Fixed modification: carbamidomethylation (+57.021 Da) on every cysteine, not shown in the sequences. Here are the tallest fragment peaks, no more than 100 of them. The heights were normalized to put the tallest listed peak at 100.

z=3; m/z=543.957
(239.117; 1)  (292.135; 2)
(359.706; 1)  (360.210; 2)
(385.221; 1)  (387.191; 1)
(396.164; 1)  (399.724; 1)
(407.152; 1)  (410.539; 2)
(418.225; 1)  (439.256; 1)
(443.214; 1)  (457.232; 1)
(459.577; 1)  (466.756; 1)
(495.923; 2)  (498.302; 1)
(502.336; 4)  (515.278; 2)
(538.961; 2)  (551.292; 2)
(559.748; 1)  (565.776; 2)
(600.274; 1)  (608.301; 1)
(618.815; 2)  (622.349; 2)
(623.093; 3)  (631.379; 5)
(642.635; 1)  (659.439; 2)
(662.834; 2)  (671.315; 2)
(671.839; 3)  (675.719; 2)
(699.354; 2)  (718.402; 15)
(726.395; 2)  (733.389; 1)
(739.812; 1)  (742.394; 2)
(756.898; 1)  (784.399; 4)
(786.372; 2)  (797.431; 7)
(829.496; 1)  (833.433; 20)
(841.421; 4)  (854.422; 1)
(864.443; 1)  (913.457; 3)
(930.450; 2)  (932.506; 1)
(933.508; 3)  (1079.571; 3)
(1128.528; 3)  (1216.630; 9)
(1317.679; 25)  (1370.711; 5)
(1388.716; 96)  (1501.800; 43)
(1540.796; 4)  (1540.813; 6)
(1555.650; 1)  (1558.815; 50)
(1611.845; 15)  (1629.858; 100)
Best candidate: AGIATHFVDSEK[hydroxyisobutyryl]LR (good, 90%)
Monoisotopic mass: 1628.8522 Da
Share of listed intensity explained: 82%
Bond coverage: 12 of 13
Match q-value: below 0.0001
Protein: 3-hydroxyisobutyryl-CoA hydrolase, mitochondrial (Hibch, Q8QZS1)
Taxon: Mus musculus
Observed mass: 1628.849 Da
Residues the ladder does not order: L13-R14
Peak labels:
* 1629.858 = parent
* 1388.716 = y11
* 1558.815 = y13
* 1501.800 = y12
* 1317.679 = y10
* 833.433 = y6
* 718.402 = y5
* 1216.630 = y9
* 797.431 = b8
* 1540.813 = y13-H2O
* 1370.711 = y11-H2O
* 631.379 = y4
* 502.336 = y3
* 1079.571 = y8
* 1128.528 = b11
* 671.839 = b12²⁺
* 551.292 = b6
* 662.834 = b12-H2O²⁺
* 742.394 = y12-H2O²⁺
* 466.756 = y7²⁺
* 359.706 = y5²⁺
* 932.506 = y7

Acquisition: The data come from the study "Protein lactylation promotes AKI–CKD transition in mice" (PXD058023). Source species: Mus musculus. Recorded for this sample: material: kidney. Proteolysis: trypsin. Instrument of acquisition: timsTOF Pro. The software merged each recognised isotope cluster into one peak at charge 1.